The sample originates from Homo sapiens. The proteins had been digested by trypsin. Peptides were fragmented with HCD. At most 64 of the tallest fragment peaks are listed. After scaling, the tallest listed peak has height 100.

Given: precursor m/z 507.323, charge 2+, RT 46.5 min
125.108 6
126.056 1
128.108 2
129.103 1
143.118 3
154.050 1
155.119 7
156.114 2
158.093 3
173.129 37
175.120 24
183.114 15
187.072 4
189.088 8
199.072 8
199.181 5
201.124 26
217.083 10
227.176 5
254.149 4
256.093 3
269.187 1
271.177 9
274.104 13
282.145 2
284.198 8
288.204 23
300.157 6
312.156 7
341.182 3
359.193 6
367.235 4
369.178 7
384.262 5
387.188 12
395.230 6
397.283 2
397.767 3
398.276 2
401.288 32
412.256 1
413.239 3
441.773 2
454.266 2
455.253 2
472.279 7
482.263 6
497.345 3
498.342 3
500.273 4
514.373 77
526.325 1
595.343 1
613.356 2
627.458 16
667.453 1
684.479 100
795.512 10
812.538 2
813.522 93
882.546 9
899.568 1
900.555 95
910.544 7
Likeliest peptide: LSQ(+0.98)GILIIR [0.99]
Chemical formula: C46H84N12O13
Calculated mass: 1012.6281 Da
Matched intensity: 90%
Bonds covered: 8 of 8
Protein match: Probable splicing factor YJU2B (YJU2B, P13994)
Residues: 39-47
Organism: Homo sapiens
Neutral mass: 1012.631 Da
Stretches of unproven order: none
Fragment annotation:
158.093: y1-NH3
173.129: a2
175.120: y1
183.114: b2-H2O
187.072: internal-Q(+0.98)G
189.088: internal-SQ(+0.98)-CO
199.072: internal-SQ(+0.98)-H2O
199.181: internal-IL-CO
201.124: b2
217.083: internal-SQ(+0.98)
227.176: internal-IL
256.093: internal-SQ(+0.98)G-H2O
271.177: y2-NH3
274.104: internal-SQ(+0.98)G
284.198: internal-GIL
288.204: y2
300.157: internal-Q(+0.98)GI
312.156: b3-H2O
359.193: a4
369.178: b4-H2O
384.262: y3-NH3
387.188: b4
397.283: internal-GILI
401.288: y3
413.239: internal-Q(+0.98)GIL
441.773: y8-H2O^2
472.279: a5
482.263: b5-H2O
497.345: y4-NH3
500.273: b5
514.373: y4
595.343: b6-H2O
613.356: b6
627.458: y5
667.453: y6-NH3
684.479: y6
813.522: y7
882.546: y8-H2O
900.555: y8